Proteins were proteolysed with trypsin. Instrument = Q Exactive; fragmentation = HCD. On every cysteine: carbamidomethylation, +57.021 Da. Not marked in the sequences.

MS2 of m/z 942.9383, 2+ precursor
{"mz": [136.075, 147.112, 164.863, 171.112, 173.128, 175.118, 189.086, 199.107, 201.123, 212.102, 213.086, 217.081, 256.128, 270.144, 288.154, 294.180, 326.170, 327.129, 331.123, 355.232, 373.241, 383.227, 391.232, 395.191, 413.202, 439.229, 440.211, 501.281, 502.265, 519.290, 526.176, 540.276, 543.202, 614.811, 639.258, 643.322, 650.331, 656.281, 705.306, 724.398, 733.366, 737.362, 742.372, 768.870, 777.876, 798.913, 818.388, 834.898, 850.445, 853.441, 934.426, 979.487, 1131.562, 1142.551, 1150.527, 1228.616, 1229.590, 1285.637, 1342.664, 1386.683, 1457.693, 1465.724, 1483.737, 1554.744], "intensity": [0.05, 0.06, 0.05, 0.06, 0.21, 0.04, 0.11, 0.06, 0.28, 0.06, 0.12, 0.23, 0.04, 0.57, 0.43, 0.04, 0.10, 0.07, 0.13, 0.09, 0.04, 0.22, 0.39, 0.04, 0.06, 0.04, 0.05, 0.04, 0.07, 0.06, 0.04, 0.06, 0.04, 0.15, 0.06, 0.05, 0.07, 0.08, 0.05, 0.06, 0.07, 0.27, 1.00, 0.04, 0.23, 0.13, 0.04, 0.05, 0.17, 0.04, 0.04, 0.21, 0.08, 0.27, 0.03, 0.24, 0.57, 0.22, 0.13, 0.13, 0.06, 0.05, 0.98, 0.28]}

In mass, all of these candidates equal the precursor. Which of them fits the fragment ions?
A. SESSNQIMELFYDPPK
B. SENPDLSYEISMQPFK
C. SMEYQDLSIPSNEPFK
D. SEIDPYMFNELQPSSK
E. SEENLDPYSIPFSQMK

Choose B, SENPDLSYEISMQPFK.

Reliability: very strong
Matched peaks: immonium Y (136.08); y1 (147.11); a2 (189.09); b2 (217.08); y2 (294.18); int(PDL) (326.17); int(NPD) (327.13); b3 (331.12); y3 (391.23); int(PDLS) (413.20); int(NPDL) (440.21); y4-H2O (501.28); y4-NH3 (502.27); y4 (519.29); b5-NH3 (526.18); b5 (543.20); b6-NH3 (639.26); y5 (650.33); b6 (656.28); int(PDLSYE) (705.31); y6 (737.36); y13-H2O^2+ (768.87); y13^2+ (777.88); y14^2+ (834.90); y7 (850.45); prec-NH3^2+ (934.43); y8 (979.49); y9 (1142.55); y10 (1229.59); y11 (1342.66); y12 (1457.69); y13 (1554.74)